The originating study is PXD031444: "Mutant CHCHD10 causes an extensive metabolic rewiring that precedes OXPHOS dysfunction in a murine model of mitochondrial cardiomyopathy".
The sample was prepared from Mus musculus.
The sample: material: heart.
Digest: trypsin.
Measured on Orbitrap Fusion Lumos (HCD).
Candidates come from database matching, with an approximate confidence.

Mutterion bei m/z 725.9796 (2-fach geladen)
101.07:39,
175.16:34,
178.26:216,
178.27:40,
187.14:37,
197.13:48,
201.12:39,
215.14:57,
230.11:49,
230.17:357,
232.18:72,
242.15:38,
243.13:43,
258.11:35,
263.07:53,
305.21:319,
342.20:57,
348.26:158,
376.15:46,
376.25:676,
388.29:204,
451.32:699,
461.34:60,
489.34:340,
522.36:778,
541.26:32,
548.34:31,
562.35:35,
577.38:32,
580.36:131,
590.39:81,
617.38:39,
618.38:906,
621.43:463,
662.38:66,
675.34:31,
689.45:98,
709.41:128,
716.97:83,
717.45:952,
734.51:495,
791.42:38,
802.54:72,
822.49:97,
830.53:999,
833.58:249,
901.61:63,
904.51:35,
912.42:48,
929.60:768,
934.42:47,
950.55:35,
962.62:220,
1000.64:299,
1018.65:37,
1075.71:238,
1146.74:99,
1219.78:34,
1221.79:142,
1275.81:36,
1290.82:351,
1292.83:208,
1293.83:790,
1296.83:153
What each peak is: 451.32 y1, 522.36 y2, 621.43 y3, 734.51 y4, 833.58 y5, 962.62 y6, 1075.71 y7, 376.25 b1, 489.34 b2, 618.38 b3, 717.45 b4, 830.53 b5, 929.60 b6, 1000.64 b7, 348.26 a1, 461.34 a2, 590.39 a3, 689.45 a4, 802.54 a5, 901.61 a6, 716.97 precursor-H2O++, 215.14 internal-LE-CO, 243.13 internal-LE, 342.20 internal-LEV, 305.21 tag ion
Matches: {"[TMTpro]-ALEVLVAK[TMTpro]": "99%"}
PTMs: a TMTpro tag on the N-terminus and a TMTpro tag on K8; Monoisotopic mass: 1449.9416 Da; Precursor error: +2.1 ppm; Explained intensity: 70%; Cleavages seen: 7 of 7; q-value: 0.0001; Protein: Aldo-keto reductase family 1 member A1 (Akr1a1, Q9JII6); Protein positions: 146-153; Protein's organism: Mus musculus